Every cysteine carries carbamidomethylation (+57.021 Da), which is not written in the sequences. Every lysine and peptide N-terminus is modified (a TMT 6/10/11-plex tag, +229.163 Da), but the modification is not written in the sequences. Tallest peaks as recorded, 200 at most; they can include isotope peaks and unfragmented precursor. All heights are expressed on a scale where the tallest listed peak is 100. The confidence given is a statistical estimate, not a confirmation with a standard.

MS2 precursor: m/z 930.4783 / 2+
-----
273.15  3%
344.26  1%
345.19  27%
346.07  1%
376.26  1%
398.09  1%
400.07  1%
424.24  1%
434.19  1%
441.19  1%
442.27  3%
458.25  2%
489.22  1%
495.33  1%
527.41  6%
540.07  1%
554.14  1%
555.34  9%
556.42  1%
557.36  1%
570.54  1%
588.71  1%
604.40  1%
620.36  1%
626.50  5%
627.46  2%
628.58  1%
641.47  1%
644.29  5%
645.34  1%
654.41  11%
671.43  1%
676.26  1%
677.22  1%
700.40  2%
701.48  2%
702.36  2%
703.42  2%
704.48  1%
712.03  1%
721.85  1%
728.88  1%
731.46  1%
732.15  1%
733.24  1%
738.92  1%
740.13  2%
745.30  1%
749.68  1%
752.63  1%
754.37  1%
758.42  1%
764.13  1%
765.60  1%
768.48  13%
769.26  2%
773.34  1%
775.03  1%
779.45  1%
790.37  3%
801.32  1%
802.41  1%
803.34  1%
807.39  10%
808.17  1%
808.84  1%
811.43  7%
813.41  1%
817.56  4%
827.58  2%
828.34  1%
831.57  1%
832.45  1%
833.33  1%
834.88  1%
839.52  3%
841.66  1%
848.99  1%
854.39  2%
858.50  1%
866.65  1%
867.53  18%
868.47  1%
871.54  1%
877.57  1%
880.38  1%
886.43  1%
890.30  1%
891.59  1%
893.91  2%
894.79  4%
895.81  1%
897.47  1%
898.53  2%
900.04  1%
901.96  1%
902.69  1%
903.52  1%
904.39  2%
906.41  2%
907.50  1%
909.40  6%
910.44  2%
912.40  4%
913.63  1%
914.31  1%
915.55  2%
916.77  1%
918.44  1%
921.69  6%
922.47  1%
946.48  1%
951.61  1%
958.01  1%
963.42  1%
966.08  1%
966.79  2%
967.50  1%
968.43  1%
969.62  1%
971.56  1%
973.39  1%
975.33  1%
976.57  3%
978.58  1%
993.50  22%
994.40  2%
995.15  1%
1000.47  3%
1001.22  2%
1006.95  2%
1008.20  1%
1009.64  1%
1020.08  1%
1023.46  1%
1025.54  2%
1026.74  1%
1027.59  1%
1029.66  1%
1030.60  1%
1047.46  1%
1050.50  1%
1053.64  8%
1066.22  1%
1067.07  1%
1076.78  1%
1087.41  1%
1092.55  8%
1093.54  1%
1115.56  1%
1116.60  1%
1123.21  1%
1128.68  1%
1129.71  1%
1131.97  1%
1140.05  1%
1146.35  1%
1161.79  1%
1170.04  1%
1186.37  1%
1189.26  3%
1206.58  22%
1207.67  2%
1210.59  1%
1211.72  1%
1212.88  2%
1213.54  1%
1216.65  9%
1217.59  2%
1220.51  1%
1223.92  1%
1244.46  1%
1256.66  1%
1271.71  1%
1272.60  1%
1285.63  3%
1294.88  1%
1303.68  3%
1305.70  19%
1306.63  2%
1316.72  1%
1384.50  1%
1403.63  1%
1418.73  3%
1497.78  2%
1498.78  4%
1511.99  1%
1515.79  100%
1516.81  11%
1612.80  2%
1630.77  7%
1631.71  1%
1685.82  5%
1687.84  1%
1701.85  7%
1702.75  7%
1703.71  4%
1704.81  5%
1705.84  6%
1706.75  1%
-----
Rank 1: unassigned

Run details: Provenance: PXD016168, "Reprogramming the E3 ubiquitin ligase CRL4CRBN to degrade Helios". Sample source (organism): Homo sapiens. Conditions of this sample: run type: fraction series; strain: Jurkat; material: cells; health: T-cell acute lymphoblastic leukemia cell line; time: 4 hours; tmt channels: vehicle (DMSO) x3, ALV1 1 µM, ALV2 1 µM; fraction: 7. Proteolytic enzyme: trypsin. Instrument: Orbitrap Fusion Lumos, CID. Fragment m/z values are accurate only to about 0.5.